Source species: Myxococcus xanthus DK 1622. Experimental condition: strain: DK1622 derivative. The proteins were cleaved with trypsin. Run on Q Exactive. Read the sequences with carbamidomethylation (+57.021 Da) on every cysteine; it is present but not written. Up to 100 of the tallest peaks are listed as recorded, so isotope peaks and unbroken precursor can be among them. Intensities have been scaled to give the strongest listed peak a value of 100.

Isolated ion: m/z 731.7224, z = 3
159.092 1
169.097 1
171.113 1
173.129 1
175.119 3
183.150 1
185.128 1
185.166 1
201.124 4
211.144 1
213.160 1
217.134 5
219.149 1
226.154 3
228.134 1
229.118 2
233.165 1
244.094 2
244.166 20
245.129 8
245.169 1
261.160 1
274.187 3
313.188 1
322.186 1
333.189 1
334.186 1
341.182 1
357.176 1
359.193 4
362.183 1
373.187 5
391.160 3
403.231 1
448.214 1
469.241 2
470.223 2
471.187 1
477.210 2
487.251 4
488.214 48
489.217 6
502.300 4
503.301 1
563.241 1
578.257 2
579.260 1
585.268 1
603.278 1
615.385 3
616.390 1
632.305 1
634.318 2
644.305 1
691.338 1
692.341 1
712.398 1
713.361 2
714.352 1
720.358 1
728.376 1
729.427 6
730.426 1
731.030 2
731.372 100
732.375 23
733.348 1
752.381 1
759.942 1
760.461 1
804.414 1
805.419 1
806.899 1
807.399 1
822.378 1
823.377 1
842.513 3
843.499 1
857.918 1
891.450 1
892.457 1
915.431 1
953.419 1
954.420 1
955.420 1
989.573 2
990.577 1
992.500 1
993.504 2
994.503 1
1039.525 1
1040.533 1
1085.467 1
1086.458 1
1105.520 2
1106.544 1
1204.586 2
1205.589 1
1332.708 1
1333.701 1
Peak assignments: y(1) 175.12, y(2) 274.19, y(3) 403.23, y(4) 502.30, y(5) 615.39, y(6) 729.43, y(7) 842.51, y(8) 989.57, y(11) 1332.71, b(2) 229.12, b(3) 357.18, b(5) 632.31, b(6) 733.35, b(9) 1105.52, b(10) 1204.59, y(6)-NH3 712.40, a(2) 201.12, y(4) M+1 503.30, y(5) M+1 616.39, y(6) M+1 730.43, y(8) M+1 990.58, b(10) M+1 1205.59, y(11) M+1 1333.70
Suggested sequence: DLQQFTKN(+0.98)EVFLNIVEVR
ID confidence: 95%
Next best: none close
Formula: C99H157N25O31
Precursor error: -1.1 ppm
Matched intensity: 13%
Cleavages seen: 14 of 17
Protein match: Small ribosomal subunit protein uS3 (rpsC, Q1D769)
Residues: 89-106
Organism: Myxococcus xanthus